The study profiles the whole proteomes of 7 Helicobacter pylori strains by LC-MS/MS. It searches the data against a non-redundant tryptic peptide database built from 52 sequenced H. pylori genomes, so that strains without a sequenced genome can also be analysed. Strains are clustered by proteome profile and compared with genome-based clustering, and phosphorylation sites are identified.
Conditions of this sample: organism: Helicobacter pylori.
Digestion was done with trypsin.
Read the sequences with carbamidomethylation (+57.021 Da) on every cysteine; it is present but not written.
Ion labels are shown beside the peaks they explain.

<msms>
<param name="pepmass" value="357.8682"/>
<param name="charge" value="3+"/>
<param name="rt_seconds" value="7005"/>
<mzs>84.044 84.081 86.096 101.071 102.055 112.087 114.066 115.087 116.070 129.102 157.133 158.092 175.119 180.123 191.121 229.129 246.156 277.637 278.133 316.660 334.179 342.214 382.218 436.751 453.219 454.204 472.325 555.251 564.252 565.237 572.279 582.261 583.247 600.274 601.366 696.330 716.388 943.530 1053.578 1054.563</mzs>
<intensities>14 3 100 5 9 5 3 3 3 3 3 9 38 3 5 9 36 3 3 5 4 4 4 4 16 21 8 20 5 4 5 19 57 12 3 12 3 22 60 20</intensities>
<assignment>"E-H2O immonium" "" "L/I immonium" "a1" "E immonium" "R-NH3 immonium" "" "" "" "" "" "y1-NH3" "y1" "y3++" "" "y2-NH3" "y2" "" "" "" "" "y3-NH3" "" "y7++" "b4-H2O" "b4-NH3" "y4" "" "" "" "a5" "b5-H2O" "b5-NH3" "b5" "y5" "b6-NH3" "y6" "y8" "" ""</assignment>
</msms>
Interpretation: QARDEILAR
Estimated confidence: very high, 99%
Competing matches: nothing close
PTMs: none
Calculated mass: 1070.5833 Da
Precursor error: -0.5 ppm
Explained intensity: 73%
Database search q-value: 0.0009
Order not shown by the fragments: none